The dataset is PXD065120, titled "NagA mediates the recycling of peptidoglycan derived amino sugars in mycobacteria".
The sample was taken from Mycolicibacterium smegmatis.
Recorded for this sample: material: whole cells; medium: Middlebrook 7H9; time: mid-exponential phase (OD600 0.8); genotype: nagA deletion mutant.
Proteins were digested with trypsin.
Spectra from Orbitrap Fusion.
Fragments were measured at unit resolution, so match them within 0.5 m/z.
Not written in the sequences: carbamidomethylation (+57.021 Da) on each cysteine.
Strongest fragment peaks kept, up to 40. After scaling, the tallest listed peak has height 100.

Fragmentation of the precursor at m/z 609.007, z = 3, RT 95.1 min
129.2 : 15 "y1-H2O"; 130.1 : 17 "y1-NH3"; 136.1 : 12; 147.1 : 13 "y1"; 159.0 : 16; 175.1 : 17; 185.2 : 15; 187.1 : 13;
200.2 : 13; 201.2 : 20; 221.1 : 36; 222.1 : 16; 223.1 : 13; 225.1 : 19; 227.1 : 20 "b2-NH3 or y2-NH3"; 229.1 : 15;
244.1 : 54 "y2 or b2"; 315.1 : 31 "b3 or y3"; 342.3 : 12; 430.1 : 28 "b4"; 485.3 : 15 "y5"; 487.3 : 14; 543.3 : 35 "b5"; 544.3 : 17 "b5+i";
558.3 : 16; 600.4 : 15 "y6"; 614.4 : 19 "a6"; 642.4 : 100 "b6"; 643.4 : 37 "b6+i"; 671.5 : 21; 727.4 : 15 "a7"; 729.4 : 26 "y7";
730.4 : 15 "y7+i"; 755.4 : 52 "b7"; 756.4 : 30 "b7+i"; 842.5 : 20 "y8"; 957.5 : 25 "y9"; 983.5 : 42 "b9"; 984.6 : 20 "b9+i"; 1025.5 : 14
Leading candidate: SRADIVILDIEDAVAPK
Est. probability: 0.99
PTMs: none
Calculated mass: 1823.9993 Da
Intensity explained: 70%
Cleavages seen: 10 of 16
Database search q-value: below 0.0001
Protein: HpcH/HpaI aldolase/citrate lyase family protein, putative (MSMEG_2667, A0QVR7)
Protein positions: 44-60
Taxon: Mycolicibacterium smegmatis
Observed mass: 1823.999 Da